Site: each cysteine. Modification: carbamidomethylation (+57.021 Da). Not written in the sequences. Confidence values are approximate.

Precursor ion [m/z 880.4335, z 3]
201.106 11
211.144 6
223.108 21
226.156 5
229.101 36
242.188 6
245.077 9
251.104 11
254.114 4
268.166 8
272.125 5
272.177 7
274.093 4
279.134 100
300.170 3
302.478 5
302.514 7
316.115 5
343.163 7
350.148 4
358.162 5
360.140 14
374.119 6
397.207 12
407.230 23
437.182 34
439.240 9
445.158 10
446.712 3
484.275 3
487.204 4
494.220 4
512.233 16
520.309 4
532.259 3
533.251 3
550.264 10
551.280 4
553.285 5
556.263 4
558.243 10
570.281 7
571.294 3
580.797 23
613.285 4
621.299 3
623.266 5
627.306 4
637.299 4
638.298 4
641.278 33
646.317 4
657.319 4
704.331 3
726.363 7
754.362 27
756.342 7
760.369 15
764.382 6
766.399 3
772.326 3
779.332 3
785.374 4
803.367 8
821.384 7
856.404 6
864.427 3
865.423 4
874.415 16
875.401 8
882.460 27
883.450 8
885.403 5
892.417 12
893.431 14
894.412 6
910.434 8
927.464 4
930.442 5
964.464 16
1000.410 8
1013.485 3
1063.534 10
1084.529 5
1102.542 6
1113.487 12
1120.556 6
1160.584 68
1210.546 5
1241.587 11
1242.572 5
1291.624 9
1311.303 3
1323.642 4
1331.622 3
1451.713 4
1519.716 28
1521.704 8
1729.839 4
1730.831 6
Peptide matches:
1. SYWLSTTAPLPMMPVAEDEIKPY (99%)
Modified residues: none | Theoretical neutral mass: 2638.2699 Da | Matched intensity: 67% | Backbone bonds with an ion: 15 of 22 | Source protein: Collagen alpha-2(IV) chain (COL4A2, P08572) | Protein positions: 1564-1586 | Peptide ends: one end was not made by the enzyme | Order not fixed by the main ion series: S1-Y2, T6-A8, P9-L10, P11-M12, D18-E19, P22-Y23
Peak identities: internal PM-CO 201.106; internal PL 211.144; a2+ 223.108; internal KP 226.156; internal PM 229.101; internal IK 242.188; internal ED 245.077; b2+ 251.104; internal PVA 268.166; internal WL-CO 272.177; y2+ 279.134; internal WL 300.170; internal AED 316.115; internal YW 350.148; internal DEI 358.162; internal PMM 360.140; internal EDE 374.119; internal PVAE 397.207; y3+ 407.230; b3+ 437.182; internal PLPM 439.240; internal AEDE 445.158; internal EDEI 487.204; internal PVAED 512.233; y4+ 520.309; b4+ 550.264; internal PMMPV 556.263; internal PLPMM 570.281; y10++ 580.797; b5+ 637.299; internal PVAEDE 641.278; y11++ 646.317; y13++ 760.369; y6+ 764.382; b7-H2O+ 821.384; y15++ 865.423; b8-H2O+ 892.417; y7+ 893.431; b8+ 910.434; y8+ 964.464; y9+ 1063.534; b10+ 1120.556; y10+ 1160.584; y11+ 1291.624; y13+ 1519.716; y15+ 1729.839; y15+ M+1 1730.831

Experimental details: Biological source: Homo sapiens. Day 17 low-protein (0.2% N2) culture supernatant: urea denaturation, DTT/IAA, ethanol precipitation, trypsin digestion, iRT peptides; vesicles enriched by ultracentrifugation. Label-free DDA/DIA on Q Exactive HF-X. Conditions of this sample: method: label-free LC-MS/MS, Q Exactive HF-X. Peptides were generated by digestion with trypsin. Fragmentation was done with HCD.